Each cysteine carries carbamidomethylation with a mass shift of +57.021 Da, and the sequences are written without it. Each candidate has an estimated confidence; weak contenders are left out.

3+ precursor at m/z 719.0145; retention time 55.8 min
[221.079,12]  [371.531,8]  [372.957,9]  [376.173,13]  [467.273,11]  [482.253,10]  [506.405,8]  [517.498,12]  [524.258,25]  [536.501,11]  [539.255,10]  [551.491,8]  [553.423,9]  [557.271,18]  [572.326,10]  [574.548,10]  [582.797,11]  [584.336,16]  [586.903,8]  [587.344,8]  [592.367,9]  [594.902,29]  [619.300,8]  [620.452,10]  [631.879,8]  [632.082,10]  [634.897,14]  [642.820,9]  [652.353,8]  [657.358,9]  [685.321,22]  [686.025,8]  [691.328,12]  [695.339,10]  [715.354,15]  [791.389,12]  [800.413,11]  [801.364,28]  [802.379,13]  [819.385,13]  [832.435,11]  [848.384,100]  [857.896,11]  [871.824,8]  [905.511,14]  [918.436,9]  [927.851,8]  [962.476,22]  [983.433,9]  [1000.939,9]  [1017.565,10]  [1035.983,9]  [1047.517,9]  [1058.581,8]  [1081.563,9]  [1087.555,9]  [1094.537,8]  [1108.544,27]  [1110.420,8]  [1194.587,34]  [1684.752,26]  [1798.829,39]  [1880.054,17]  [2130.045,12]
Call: EKVPYDSVEFIYEDFFK (99%)
Mods: none; Chemical formula: C104H143N19O31; Monoisotopic mass: 2154.0197 Da; Protein match: RagB/SusD domain protein (Fjoh_2044, A5FI96); Protein's organism: Flavobacterium johnsoniae; Precursor neutral mass: 2154.022 Da; Stretches of unproven order: E1-V3, P4-S7, E13-D14, F15-K17
Labelled peaks: 685.321 -> y5 | 848.384 -> y6 | 1108.544 -> y8 | 619.300 -> y9(2+) | 1798.829 -> y14 | 819.385 -> b7 | 1047.517 -> b9 | 524.258 -> b9(2+) | 1194.587 -> b10 | 857.896 -> b14(2+) | 539.255 -> y4-NH3 | 1684.752 -> y13-NH3 | 801.364 -> b7-H2O | 802.379 -> b7-NH3 | 791.389 -> b13-H2O(2+)

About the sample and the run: Source organism: Flavobacterium johnsoniae. Enzyme used for proteolysis: trypsin. Tandem mass spectra were obtained on timsTOF Pro.